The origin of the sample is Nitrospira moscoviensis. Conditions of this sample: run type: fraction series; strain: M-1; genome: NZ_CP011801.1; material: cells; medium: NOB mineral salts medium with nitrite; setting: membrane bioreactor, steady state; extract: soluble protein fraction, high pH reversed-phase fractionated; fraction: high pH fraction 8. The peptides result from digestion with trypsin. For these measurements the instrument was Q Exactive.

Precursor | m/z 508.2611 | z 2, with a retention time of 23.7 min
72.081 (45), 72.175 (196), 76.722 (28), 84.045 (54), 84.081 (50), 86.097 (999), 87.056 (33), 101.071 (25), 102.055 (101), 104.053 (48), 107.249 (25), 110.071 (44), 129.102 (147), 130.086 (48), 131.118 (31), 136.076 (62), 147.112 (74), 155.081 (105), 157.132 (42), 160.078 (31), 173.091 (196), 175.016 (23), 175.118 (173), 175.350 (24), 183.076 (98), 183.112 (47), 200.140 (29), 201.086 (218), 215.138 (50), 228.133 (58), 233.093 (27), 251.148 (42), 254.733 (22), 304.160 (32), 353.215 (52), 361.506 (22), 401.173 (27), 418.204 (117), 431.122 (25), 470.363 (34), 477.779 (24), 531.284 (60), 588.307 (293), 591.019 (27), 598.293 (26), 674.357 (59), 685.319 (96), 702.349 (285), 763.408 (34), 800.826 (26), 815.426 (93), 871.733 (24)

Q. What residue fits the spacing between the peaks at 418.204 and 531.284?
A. The gap comes to 113.080. The residue that fits is leucine or isoleucine (L/I), residue mass 113.084.

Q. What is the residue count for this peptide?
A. 9 residues.

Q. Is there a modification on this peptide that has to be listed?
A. None to report.

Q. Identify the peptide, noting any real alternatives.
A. EALNGLNER
Probability: 0.99

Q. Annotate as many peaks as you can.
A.
86.097  imm L/I
588.307  y5
702.349  y6
201.086  b2
173.091  a2
175.118  y1
418.204  y3
102.055  a1
183.076  b2-H2O
685.319  y6-NH3
815.426  y7
531.284  y4
228.133  internal LN
84.045  imm E-H2O
87.056  imm N
304.160  y2
200.140  internal LN-CO
401.173  y3-NH3

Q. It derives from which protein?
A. Putative Tol-Pal system protein YbgF (Modular protein) (NITMOv2_3694, A0A0K2GGL8), residues 220 to 228.